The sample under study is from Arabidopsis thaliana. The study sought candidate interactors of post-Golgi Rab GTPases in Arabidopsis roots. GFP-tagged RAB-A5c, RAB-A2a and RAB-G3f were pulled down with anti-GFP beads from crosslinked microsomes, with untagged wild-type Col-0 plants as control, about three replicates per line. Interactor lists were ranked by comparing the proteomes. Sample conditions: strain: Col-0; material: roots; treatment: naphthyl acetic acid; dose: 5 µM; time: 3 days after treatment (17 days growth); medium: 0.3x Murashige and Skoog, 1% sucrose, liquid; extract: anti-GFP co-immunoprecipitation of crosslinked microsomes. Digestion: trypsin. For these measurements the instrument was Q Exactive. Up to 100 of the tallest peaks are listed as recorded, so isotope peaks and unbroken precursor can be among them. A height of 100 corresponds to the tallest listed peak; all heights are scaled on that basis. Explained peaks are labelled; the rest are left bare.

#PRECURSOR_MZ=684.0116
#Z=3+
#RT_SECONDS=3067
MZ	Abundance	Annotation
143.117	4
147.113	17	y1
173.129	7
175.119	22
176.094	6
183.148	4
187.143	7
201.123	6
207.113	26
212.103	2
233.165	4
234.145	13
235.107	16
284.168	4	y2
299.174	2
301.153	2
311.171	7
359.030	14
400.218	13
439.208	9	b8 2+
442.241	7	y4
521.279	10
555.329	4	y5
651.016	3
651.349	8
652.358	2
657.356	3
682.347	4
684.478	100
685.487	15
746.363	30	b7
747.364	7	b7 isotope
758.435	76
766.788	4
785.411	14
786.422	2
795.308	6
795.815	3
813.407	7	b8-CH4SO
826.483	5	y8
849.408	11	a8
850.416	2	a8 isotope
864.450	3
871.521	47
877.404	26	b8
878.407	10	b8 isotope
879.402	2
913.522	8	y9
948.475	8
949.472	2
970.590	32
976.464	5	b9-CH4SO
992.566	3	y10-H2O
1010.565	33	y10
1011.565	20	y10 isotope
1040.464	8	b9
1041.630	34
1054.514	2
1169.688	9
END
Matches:
1. RLGM[Oxidation]GTNMYPSSALLGTHK (0.95)
Mods: oxidation on M4
Formula: C87H144N26O27S2
Intensity explained: 29%
Bond coverage: 9 of 18
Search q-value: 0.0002
Neutral mass: 2049.013 Da